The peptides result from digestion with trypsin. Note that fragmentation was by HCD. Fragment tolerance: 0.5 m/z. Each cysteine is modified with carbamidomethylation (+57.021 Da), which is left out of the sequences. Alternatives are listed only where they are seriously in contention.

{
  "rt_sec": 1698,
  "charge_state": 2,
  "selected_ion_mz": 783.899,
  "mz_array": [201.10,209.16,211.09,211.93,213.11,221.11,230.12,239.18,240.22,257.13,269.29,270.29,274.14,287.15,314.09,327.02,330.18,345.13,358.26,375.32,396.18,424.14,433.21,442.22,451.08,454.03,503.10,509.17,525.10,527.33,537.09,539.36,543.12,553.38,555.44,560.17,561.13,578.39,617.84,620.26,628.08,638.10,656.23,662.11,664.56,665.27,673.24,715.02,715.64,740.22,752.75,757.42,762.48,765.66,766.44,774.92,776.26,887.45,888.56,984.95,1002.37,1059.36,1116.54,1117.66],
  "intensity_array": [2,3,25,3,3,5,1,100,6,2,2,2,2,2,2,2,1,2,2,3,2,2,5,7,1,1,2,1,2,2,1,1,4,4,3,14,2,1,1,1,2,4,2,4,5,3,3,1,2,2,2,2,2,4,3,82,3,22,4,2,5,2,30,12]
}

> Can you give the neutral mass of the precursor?
Mass (neutral) 1565.783 Da, computed as (m/z − 1.00728) × 2.

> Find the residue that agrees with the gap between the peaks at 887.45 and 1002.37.
The spacing comes out at 114.92. That corresponds to aspartate (D), residue mass 115.03.

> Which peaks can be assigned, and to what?
239.18 is b(2), 774.92 is prec-H2O 2+, 1116.54 is y(11), 211.09 is a(2), 887.45 is y(8), 560.17 is y(5), 1117.66 is y(11) iso1, 221.11 is b(2)-H2O, 433.21 is b(4)-H2O, 1002.37 is y(9), 662.11 is b(7)-H2O, 888.56 is y(8) iso1, 673.24 is y(6), 375.32 is y(3), 561.13 is y(5) iso1

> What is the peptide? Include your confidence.
1. HTPDGGDITIGQTVR | 0.99

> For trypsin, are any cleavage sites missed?
No.

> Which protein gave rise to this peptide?
Uncharacterized ABC transporter ATP-binding protein YfmR (yfmR, O06476), residues 368 to 382.

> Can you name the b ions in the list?
b2.